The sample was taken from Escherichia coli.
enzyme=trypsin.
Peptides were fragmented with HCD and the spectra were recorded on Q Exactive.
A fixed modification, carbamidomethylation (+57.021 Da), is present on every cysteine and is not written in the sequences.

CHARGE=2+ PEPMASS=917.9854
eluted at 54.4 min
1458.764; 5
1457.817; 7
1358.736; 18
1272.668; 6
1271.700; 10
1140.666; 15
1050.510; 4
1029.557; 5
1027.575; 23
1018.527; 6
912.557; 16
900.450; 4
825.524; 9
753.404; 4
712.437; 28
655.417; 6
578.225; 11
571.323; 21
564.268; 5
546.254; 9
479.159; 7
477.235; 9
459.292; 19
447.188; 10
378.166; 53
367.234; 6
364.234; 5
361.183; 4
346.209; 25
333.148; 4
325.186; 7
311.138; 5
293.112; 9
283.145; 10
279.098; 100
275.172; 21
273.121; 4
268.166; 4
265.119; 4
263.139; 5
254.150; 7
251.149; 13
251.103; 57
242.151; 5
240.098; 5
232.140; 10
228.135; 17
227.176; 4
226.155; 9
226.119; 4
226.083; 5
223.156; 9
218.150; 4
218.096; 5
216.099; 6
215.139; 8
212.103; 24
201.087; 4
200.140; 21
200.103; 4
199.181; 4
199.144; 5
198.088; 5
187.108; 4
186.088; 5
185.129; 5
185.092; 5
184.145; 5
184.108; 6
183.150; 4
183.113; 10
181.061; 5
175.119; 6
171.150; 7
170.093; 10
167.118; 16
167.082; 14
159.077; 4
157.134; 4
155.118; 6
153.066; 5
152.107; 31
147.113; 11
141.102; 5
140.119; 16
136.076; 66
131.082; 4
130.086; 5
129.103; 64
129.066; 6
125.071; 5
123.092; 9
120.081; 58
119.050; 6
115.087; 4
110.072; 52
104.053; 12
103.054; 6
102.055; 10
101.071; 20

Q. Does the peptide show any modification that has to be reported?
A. Yes. Reportable: crotonylation on K12.

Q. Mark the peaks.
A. int(AG-CO) (101.071), immonium M (104.053), int(AG) (129.066), y1-H2O (129.103), y1-NH3 (130.086), immonium Y (136.076), y1 (147.113), int(LA-CO) (157.134), int(VV-CO) (171.150), int(LA) (185.129), int(VS) (187.108), int(VV) (199.144), int(AGA) (200.103), y2-H2O (200.140), y2 (218.150), int(GK[+68.0262]-CO) (226.155), int(LAG) (242.151), a2 (251.103), int(GK[+68.0262]) (254.150), int(YV) (263.139), y3 (275.172), b2 (279.098), y4 (346.209), int(LGK[+68.0262]) (367.234), b3 (378.166), int(SMLD) (447.188), y5 (459.292), b4 (477.235), b5-H2O (546.254), b5 (564.268), y6 (655.417), y7 (712.437), y8 (825.524), y9 (912.557), y10 (1027.575), y11 (1140.666), y12 (1271.700), y13 (1358.736), y14 (1457.817)

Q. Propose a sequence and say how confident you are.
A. DYVVSMLDSLGK[+68.0262]LAGAK - 99%

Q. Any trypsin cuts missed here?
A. It has none.